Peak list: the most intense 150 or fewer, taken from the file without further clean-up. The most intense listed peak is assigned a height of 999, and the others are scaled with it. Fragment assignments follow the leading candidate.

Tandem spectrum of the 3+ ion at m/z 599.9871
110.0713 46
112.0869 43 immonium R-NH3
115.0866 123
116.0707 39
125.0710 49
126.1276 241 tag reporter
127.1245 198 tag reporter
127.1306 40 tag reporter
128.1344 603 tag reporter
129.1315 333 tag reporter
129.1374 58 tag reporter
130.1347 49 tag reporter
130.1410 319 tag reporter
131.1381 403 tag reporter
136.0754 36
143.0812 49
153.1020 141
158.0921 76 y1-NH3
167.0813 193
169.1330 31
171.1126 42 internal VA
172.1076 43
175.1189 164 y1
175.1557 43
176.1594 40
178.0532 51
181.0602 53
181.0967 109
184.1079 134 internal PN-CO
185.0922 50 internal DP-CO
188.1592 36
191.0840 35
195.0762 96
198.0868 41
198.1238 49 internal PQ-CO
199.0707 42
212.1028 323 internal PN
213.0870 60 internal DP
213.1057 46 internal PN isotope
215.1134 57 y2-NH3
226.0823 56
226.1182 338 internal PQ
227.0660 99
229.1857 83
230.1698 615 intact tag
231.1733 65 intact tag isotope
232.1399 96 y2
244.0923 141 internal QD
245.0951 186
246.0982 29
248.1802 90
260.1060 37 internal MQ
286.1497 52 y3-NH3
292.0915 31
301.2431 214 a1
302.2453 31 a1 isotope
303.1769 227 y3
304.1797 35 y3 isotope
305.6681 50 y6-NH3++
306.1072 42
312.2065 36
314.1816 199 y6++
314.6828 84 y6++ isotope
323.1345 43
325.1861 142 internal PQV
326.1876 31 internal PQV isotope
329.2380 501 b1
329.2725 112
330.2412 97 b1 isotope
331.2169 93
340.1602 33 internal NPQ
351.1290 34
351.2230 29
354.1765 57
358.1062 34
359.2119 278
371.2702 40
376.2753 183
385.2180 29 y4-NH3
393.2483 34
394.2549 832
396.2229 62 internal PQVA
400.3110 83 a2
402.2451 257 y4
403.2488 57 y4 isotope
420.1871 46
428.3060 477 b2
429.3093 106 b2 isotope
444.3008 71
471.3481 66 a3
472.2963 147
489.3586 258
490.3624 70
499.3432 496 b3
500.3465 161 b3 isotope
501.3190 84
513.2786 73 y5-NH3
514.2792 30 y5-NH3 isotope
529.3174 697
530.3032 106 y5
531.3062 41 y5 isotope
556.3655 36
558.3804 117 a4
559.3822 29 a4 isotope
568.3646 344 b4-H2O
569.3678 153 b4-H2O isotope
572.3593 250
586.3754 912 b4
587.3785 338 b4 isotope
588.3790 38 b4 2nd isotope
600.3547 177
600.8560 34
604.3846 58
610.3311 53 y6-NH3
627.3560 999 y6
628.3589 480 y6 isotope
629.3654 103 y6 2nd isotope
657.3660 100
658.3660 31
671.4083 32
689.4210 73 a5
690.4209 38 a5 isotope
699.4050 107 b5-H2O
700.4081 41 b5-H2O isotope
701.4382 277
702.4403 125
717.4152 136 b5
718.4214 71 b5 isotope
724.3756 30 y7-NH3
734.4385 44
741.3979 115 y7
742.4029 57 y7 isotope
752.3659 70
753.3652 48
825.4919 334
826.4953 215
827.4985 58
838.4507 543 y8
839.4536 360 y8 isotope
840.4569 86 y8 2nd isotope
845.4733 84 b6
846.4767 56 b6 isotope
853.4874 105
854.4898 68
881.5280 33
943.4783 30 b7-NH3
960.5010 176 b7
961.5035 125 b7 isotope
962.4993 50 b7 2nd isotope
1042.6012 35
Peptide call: [TMT6plex]-VVASMQDPNPQVAGR
Chance of being right: 99%
Other contenders: none in contention
Mass error: -0.6 ppm; Share of listed intensity explained: 66%; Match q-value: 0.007; Stretches of unproven order: none

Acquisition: Digested with trypsin.